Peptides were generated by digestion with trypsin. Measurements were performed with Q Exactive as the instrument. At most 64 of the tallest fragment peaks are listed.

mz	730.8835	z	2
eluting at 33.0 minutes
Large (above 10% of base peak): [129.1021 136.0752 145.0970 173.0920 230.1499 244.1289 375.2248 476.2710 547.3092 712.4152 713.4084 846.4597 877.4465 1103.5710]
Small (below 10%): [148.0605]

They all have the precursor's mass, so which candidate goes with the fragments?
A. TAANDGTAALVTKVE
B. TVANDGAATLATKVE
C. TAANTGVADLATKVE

C, which is TAANTGVADLATKVE.

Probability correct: 99%
What each peak is: 148.0605 is y1, 375.2248 is y3, 476.2710 is y4, 547.3092 is y5, 846.4597 is y8, 173.0920 is b2, 244.1289 is b3, 145.0970 is a2, 230.1499 is internal-TK